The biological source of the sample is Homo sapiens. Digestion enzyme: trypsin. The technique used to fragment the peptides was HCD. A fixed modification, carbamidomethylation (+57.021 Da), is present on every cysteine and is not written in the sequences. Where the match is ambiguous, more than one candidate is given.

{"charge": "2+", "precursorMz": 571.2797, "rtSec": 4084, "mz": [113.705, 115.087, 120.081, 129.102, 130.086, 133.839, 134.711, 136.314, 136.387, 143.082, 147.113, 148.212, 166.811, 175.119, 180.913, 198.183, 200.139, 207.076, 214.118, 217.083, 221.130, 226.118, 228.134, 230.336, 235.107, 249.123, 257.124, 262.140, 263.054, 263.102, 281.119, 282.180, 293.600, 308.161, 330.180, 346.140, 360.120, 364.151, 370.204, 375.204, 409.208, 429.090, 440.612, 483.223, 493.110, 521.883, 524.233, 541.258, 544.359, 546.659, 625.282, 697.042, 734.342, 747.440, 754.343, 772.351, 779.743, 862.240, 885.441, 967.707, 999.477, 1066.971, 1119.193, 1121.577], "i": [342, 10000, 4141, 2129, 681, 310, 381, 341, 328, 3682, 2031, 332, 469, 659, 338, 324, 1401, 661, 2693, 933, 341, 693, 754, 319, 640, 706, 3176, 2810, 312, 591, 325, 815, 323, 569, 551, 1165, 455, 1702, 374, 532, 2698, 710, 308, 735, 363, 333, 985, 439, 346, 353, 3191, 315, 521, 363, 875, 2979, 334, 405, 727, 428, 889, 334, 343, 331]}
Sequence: (carb)-VNLFTDFDK - high, 99%
Modified residues: carbamylation on the N-terminus; Theoretical neutral mass: 1140.5451 Da; Share of listed intensity explained: 73%; Backbone bonds with an ion: 8 of 8; From protein: Eukaryotic translation initiation factor 3 subunit B (EIF3B, P55884); Residues whose order the peaks leave open: none
Matched peaks:
147.113  y1
262.140  y2
409.208  y3
524.233  y4
625.282  y5
772.351  y6
885.441  y7
999.477  y8
143.082  b1
257.124  b2
370.204  b3
129.102  y1-H2O
130.086  y1-NH3
754.343  y6-H2O
115.087  a1
200.139  internal NL-CO
217.083  internal TD
221.130  internal FT-CO
228.134  internal NL
235.107  internal DF-CO
249.123  internal FT
263.102  internal DF
346.140  internal FTD-H2O
364.151  internal FTD
375.204  internal NLF
120.081  Imm-F